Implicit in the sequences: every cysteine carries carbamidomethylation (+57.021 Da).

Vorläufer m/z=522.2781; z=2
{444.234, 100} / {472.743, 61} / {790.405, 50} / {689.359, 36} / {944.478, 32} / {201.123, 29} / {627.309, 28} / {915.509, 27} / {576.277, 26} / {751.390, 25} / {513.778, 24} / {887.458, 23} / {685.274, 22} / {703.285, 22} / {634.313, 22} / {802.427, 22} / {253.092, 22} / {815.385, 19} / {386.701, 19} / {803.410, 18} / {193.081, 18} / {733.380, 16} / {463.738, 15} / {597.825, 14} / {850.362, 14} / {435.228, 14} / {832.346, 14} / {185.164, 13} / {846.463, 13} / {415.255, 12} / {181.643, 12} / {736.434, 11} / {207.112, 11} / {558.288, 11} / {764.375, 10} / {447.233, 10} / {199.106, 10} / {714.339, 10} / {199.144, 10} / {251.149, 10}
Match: VGPTIEYHK
Estimated probability: 0.99
Elemental formula: C48H74N12O14 | Intensity explained: 45% | Taxon: Saccharomyces cerevisiae | Neutral mass: 1042.542 Da | Residues the ladder does not order: Y7-K9
Peak labels:
{444.234, 100} "y(7) 2+" / {472.743, 61} "y(8) 2+" / {790.405, 50} "y(6)" / {689.359, 36} "y(5)" / {944.478, 32} "y(8)" / {201.123, 29} "?" / {627.309, 28} "?" / {915.509, 27} "?" / {576.277, 26} "y(4)" / {751.390, 25} "?" / {513.778, 24} "?" / {887.458, 23} "y(7)" / {685.274, 22} "?" / {703.285, 22} "?" / {634.313, 22} "?" / {802.427, 22} "?" / {253.092, 22} "?" / {815.385, 19} "?" / {386.701, 19} "y(6)-H2O 2+" / {803.410, 18} "?" / {193.081, 18} "?" / {733.380, 16} "?" / {463.738, 15} "y(8)-H2O 2+" / {597.825, 14} "?" / {850.362, 14} "?" / {435.228, 14} "y(7)-H2O 2+" / {832.346, 14} "?" / {185.164, 13} "?" / {846.463, 13} "?" / {415.255, 12} "?" / {181.643, 12} "?" / {736.434, 11} "?" / {207.112, 11} "?" / {558.288, 11} "?" / {764.375, 10} "?" / {447.233, 10} "y(3)" / {199.106, 10} "internal PT" / {714.339, 10} "?" / {199.144, 10} "?" / {251.149, 10} "?"

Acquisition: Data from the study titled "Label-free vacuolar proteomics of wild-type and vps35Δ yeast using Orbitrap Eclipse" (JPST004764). The sample material stems from Saccharomyces cerevisiae. The sample: strain: BY4741; material: isolated vacuoles; genotype: vps35 deletion; time: stationary phase. Proteins were proteolysed with trypsin. Instrument = Orbitrap Eclipse; fragmentation = HCD.